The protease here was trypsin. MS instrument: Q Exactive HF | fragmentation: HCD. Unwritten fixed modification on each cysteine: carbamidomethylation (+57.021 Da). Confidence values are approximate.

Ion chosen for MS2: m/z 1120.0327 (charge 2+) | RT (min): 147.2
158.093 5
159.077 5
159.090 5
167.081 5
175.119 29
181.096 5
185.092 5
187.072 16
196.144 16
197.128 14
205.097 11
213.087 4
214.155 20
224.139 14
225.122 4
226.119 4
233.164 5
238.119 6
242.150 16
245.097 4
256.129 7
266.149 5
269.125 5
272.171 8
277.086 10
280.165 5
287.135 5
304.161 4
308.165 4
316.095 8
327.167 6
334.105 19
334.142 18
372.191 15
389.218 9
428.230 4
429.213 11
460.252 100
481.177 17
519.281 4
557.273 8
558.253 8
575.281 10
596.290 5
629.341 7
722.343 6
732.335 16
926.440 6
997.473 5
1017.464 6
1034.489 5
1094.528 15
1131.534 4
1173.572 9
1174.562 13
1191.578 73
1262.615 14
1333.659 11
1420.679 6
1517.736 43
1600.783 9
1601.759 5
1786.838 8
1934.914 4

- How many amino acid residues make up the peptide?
  21 residues long.

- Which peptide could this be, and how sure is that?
  QLFGEM(ox)PSAAPPAGFFDGVER
Estimated confidence: very strong, 99%

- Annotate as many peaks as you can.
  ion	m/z
y_1-NH3	158.093
SA internal	159.077
PS-H2O internal	167.081
y_1	175.119
PS internal	185.092
GE internal	187.072
FG internal	205.097
a_2	214.155
b_2-H2O	224.139
b_2-NH3	225.122
PAG internal	226.119
PSA-H2O internal	238.119
b_2	242.150
M(ox)P internal	245.097
PSA internal	256.129
APP internal	266.149
EM(ox) internal	277.086
y_2-NH3	287.135
y_2	304.161
GEM(ox)-H2O internal	316.095
PSAA internal	327.167
GEM(ox) internal	334.105
FGE internal	334.142
b_3-NH3	372.191
b_3	389.218
b_4-H2O	428.230
b_4-NH3	429.213
y_4	460.252
FGEM(ox) internal	481.177
b_5-H2O	557.273
b_5-NH3	558.253
b_5	575.281
y_11++	596.290
y_6	722.343
y_8	926.440
y_9	997.473
y_10	1094.528
y_11-H2O	1173.572
y_11-NH3	1174.562
y_11	1191.578
y_12	1262.615
y_13	1333.659
y_14	1420.679
y_16-CH4SO	1600.783
y_18-CH4SO	1786.838

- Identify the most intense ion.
  The ion observed at m/z 460.252 is y_4. It represents the last 4 residues (GVER), charge 1+.